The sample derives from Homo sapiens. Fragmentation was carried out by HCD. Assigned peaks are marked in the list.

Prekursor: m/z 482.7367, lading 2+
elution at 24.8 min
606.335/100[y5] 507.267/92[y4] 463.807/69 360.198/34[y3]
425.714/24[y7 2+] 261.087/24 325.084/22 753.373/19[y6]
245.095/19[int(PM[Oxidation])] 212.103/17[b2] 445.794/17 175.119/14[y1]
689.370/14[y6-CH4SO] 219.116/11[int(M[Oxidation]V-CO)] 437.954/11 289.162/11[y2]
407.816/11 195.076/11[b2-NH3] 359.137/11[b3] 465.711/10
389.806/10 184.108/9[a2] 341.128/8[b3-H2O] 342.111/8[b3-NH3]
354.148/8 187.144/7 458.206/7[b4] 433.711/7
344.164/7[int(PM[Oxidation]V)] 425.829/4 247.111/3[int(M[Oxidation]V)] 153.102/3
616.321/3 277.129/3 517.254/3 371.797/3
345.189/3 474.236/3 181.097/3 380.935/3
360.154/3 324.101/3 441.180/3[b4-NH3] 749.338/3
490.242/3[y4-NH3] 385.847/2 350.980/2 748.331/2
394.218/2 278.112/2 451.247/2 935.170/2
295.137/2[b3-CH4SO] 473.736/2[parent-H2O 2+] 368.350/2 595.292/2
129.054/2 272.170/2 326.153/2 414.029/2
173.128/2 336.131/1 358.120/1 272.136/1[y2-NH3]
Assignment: NPM[Oxidation]VFANR (0.99)
Modified residues: oxidation on M3
Chemical formula: C41H65N13O12S
Error: -0.8 ppm
Backbone bonds with an ion: 7 of 7
From protein: Histidine ammonia-lyase (HAL, P42357)
Position in protein: 428-435
Taxon: Homo sapiens
Stretches of unproven order: none